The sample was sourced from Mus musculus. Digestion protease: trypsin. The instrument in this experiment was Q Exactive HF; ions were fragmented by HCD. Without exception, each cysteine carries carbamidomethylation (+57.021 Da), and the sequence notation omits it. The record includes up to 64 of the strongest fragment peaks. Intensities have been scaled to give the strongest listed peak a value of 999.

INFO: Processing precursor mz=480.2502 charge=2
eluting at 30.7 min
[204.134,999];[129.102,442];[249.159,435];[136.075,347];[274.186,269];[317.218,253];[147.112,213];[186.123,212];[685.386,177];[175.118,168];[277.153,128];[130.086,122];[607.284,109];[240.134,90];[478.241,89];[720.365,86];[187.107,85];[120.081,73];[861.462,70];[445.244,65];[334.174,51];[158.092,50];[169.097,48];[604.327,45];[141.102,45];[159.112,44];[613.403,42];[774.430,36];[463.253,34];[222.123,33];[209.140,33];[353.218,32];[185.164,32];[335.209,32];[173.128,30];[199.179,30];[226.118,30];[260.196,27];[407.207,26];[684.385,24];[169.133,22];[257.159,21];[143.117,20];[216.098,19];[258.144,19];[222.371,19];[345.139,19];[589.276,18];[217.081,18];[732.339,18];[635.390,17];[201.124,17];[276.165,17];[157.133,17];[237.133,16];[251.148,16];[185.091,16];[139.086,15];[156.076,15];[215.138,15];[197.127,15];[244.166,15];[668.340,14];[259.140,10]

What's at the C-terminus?
Arginine, R.

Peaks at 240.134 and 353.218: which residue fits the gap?
Subtraction gives 113.084, which matches the residue mass of leucine or isoleucine (L/I) (113.084).

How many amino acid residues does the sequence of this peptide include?
Residues: 8.

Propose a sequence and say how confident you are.
(pyro)-QKLEAMTR
Posterior probability: 0.99
Could also be: n/a

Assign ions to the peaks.
158.092 -> y1-NH3 | 175.118 -> y1 | 222.123 -> b2-H2O | 240.134 -> b2 | 259.140 -> y2-NH3 | 276.165 -> y2 | 277.153 -> b5++ | 335.209 -> b3-H2O | 353.218 -> b3 | 407.207 -> y3 | 478.241 -> y4 | 589.276 -> y5-H2O | 607.284 -> y5 | 720.365 -> y6

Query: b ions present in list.
b2, b3 and b5.

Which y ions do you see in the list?
y1, y2, y3, y4, y5 and y6.